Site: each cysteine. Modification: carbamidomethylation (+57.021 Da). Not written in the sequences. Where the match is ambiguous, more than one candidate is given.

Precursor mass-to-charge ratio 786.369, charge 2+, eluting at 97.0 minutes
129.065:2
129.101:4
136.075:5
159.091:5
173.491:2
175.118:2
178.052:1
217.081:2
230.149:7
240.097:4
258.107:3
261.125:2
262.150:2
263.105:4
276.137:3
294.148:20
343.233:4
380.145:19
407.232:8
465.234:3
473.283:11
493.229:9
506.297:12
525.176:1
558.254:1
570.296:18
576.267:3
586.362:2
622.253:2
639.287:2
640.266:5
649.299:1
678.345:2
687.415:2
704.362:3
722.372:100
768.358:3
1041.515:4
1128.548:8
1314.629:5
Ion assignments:
- Imm-W, 159.091
- y1, 175.118
- b2-H2O, 240.097
- b2, 258.107
- y4, 473.283
- y5, 586.362
- y11-NH3^2+, 649.299
- y6, 687.415
- y9, 1041.515
- y10, 1128.548
- y11, 1314.629
Assignment: EQWSN(-17.03)CPTIGQIR
Probability: 70%
Measured neutral mass: 1570.723 Da

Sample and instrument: Source species: Mus musculus. Protease for the digest: trypsin. Acquisition: HCD on Orbitrap Fusion Lumos.